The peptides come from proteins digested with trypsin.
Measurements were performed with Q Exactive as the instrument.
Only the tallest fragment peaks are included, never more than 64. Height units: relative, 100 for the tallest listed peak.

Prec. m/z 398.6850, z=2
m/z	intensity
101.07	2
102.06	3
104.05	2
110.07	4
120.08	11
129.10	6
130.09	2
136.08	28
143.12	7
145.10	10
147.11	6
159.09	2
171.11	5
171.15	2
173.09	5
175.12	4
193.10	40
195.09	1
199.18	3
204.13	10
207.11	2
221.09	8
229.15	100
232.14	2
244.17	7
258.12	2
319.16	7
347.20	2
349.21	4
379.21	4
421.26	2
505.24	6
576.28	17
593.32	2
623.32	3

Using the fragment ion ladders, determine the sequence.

The precursor's neutral mass is 795.355 Da, given m/z 398.6850 and charge 2+.

y ladder, read from the C-terminal end, beginning with water plus a proton (19.018):
y1 147.11: +128.09 = K
y2 204.13: +57.02 = G
y3 319.16: +115.03 = D
y4 505.24: +186.08 = W
y5 576.28: +71.04 = A
Subtract the last y ion from the whole peptide (MH+): 220.08 = a gap (could be G + Y, in either order)

Together the steps give [220.08]AWDGK, with each open stretch written as its mass.

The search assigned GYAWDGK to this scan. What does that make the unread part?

220.08 Da is GY, whose residues add up to 220.085.
Whole peptide: calculated 795.355 Da, measured 795.355.

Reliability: almost certain
What each peak is:
129.10 y(1)-H2O
130.09 y(1)-NH3
136.08 immonium Y
147.11 y(1)
159.09 immonium W
193.10 a(2)
204.13 y(2)
221.09 b(2)
319.16 y(3)
505.24 y(4)
576.28 y(5)